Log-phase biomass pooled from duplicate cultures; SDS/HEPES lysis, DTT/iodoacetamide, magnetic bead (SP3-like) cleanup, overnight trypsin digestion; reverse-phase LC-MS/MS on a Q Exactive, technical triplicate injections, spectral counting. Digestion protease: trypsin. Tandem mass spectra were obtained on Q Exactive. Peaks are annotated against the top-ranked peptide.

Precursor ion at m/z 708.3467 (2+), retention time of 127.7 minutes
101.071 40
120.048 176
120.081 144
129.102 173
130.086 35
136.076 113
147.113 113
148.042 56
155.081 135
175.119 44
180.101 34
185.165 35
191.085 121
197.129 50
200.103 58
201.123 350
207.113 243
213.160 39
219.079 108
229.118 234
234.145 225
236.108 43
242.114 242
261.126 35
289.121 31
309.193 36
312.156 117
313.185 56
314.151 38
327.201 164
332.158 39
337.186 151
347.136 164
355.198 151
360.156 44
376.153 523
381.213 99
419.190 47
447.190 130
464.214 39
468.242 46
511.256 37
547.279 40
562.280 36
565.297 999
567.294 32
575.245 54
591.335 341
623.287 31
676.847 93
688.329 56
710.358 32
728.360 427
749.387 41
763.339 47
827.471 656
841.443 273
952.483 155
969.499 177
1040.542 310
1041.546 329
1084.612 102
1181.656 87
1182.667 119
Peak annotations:
- 147.113: y1
- 234.145: y2
- 381.213: y3
- 468.242: y4
- 565.297: y5
- 728.360: y6
- 841.443: y7
- 969.499: y8
- 1040.542: y9
- 229.118: b2
- 376.153: b3
- 447.190: b4
- 575.245: b5
- 688.329: b6
- 129.102: y1-H2O
- 130.086: y1-NH3
- 952.483: y8-NH3
- 312.156: b3-CH4SO
- 201.123: a2
- 191.085: internal-M(ox)A-CO
- 200.103: internal-AQ
- 219.079: internal-M(ox)A
- 261.126: internal-LM(ox)
- 313.185: internal-AQL
- 314.151: internal-PSF-H2O
- 332.158: internal-PSF
- 347.136: internal-M(ox)AQ
- 419.190: internal-PSFS
- 101.071: immonium Q
- 120.081: immonium F
- 136.076: immonium Y
- 1041.546: y9 M+1
Ranked matches:
  DLM(ox)AQLYPSFSK [99%]
Mods: oxidation on M3 | Elemental formula: C64H98N14O20S | Explained intensity: 63% | Bond coverage: 10 of 11 | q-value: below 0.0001 | From protein: Photosystem I P700 chlorophyll a apoprotein A1 (psaA, A0T0M8) | Residues: 248-259 | Observed mass: 1414.679 Da